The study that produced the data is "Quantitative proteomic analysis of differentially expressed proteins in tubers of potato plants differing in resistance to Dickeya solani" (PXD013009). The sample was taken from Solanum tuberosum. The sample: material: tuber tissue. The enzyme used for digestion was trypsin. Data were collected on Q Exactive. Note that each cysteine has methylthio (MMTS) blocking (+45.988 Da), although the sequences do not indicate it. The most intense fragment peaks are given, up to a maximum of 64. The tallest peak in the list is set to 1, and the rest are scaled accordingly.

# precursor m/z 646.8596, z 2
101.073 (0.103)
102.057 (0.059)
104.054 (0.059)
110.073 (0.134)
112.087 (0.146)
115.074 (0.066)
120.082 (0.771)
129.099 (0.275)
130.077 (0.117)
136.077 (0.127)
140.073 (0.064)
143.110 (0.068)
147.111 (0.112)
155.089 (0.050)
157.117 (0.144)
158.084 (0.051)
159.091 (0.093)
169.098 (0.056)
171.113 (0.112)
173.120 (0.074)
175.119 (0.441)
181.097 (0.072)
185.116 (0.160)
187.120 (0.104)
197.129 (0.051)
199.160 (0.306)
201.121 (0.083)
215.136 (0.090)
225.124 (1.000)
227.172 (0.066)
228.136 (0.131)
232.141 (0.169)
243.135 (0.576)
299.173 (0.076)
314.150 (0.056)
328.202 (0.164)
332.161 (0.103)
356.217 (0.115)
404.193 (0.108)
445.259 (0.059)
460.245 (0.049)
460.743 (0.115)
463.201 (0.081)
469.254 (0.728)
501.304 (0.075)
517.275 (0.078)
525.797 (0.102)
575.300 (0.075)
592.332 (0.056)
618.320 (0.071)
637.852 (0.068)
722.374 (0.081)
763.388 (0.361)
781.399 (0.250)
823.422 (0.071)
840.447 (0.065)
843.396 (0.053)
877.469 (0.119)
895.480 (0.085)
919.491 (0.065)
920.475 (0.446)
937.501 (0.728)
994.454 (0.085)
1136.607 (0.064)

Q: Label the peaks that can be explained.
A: a1+ (102.057), R-NH3 immonium (112.087), F immonium (120.082), y1+ (175.119), b2-H2O+ (225.124), b2+ (243.135), b3+ (356.217), y4+ (445.259), y8-H2O++ (460.245), y8-NH3++ (460.743), y8++ (469.254), y9++ (525.797), y5-NH3+ (575.300), y5+ (592.332), prec-H2O++ (637.852), y6-NH3+ (722.374), y7-NH3+ (823.422), y7+ (840.447), y8-H2O+ (919.491), y8-NH3+ (920.475), y8+ (937.501)

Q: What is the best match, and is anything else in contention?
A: [+42.0106]-SLIPTFFGGRR, 99%